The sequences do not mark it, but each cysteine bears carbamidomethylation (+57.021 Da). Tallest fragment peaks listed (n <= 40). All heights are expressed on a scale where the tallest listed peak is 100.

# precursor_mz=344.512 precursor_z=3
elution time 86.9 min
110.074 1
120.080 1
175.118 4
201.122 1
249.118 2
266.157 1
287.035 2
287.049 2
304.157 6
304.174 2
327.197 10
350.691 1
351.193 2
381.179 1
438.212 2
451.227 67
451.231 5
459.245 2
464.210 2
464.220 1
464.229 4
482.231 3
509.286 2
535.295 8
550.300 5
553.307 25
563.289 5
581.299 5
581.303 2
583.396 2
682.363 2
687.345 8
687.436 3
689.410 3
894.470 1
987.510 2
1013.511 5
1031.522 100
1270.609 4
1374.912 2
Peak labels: 175.118 [y1 +R], 304.157 [y2 +E], 451.231 [y3 +F], 550.300 [y4 +V], 894.470 [y7 +KDT], 266.157 [b2 +HK], 482.231 [b4 +DT], 581.303 [b5 +V], 464.229 [b4-H2O], 563.289 [b5-H2O], 553.307 [a5], 1031.522 [p], 110.074 [imm. H], 120.080 [imm. F]
Best match: HKDTVFER, probability 0.90
Monoisotopic mass: 1030.5196 Da; Intensity explained: 54%; Bonds covered: 6 of 7; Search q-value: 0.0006; Protein match: Arginine--tRNA ligase (argS, A0AAE7AN45); Precursor neutral mass: 1030.514 Da

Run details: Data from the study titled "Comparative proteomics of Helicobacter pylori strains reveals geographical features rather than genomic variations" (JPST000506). Recorded for this sample: organism: Helicobacter pylori. Enzymatic digestion was performed using trypsin.